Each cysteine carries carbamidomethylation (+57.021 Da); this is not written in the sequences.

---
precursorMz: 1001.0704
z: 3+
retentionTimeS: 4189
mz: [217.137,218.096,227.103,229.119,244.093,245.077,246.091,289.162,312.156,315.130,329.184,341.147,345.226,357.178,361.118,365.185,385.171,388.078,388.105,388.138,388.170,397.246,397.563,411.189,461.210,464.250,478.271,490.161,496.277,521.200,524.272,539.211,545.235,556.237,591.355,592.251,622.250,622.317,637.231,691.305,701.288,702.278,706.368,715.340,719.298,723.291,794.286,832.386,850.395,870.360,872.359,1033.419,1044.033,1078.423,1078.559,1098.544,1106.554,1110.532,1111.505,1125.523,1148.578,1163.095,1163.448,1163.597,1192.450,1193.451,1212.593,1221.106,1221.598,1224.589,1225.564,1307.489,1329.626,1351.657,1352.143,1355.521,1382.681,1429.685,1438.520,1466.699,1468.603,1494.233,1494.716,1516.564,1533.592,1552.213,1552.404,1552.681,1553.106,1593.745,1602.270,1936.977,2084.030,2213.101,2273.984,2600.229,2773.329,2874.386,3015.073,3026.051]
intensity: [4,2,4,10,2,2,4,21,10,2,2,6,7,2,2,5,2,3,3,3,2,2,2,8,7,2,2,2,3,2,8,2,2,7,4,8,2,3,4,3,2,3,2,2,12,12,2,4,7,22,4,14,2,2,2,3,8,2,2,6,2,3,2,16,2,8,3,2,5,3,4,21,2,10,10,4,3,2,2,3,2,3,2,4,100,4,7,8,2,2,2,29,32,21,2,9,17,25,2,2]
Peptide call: NMDEFPTGEGNYIPENCYFMMGDNR
Probability: 99%
Also possible: n/a
Mods: only the fixed ones | Chemical formula: C127H181N33O44S4 | Error: +2.4 ppm | Precursor neutral mass: 3000.189 Da | Residues the ladder does not order: N1-M2, P6-G10, P14-E15, G22-D23, N24-R25
Matched peaks: 218.096 (a2), 244.093 (int(GEG)), 246.091 (b2), 289.162 (y2), 341.147 (int(PEN)), 361.118 (b3), 385.171 (int(PTGE)), 461.210 (y4), 490.161 (b4), 556.237 (int(PTGEGN)), 592.251 (y5), 637.231 (b5), 723.291 (y6), 870.360 (y7), 1033.419 (y8), 1078.423 (b10), 1192.450 (b11), 1193.451 (y9), 1307.489 (y10), 1355.521 (b12), 1468.603 (b13), 1516.564 (y12-NH3), 1533.592 (y12)

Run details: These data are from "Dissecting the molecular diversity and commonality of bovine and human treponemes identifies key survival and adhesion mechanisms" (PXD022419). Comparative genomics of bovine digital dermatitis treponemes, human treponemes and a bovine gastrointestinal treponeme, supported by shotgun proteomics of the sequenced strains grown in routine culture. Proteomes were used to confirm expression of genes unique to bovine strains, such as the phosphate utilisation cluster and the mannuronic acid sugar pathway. The sample: organism: Treponema phagedenis; material: cell pellet. Cleaved with trypsin. The spectra were recorded on Q Exactive.